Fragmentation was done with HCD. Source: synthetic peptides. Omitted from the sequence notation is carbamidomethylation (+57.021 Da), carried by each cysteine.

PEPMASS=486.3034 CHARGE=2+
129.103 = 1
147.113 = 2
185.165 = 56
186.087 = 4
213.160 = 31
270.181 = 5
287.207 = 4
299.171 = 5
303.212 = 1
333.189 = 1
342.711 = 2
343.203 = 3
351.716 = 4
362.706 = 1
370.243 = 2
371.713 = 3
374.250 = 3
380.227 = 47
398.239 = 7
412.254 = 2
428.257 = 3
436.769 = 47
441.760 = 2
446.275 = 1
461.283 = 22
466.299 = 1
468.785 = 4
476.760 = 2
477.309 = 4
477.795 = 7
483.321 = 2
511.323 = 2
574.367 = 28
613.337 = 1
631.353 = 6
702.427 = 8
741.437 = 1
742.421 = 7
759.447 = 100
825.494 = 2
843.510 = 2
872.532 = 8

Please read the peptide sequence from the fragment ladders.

Precursor (2+) at m/z 486.3034: neutral mass 970.592 Da.

y series, reading in from the C-terminus, initial value water plus a proton (19.018):
y1 147.113: +128.095 = K
y2 303.212: +156.099 = R
y3 374.250: +71.038 = A
y4 461.283: +87.033 = S
y5 574.367: +113.084 = L/I
y6 702.427: +128.060 = Q
y7 759.447: +57.020 = G
y8 872.532: +113.085 = L/I
Going from the last y ion to the whole peptide (MH+): 99.07 = V

b series, N-terminal end first, starting from the mass of a proton (1.007):
b2 213.160: +212.153 = possibly L/I + V (order not shown)
b3 270.181: +57.021 = G
b4 398.239: +128.058 = Q
b5 511.323: +113.084 = L/I
b? 825.494: +314.171 = possibly K + W (order not shown)
What is left from the last b ion to MH+ less water: 128.09 = K

It matches VLGQLSARK, which is 970.592 Da by calculation. Telling L from I takes more than these masses.

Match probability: 99%
Ions assigned: {"147.113": "y_1", "303.212": "y_2", "374.250": "y_3", "461.283": "y_4", "574.367": "y_5", "702.427": "y_6", "351.716": "y_6 2+", "759.447": "y_7", "380.227": "y_7 2+", "872.532": "y_8", "436.769": "y_8 2+", "213.160": "b_2", "270.181": "b_3", "398.239": "b_4", "511.323": "b_5", "825.494": "b_8", "129.103": "y_1-H2O", "342.711": "y_6-H2O 2+", "343.203": "y_6-NH3 2+", "741.437": "y_7-H2O", "742.421": "y_7-NH3", "371.713": "y_7-NH3 2+", "428.257": "y_8-NH3 2+", "185.165": "a_2", "370.243": "a_4", "186.087": "int. GQ", "299.171": "int. LGQ", "412.254": "int. LGQL"}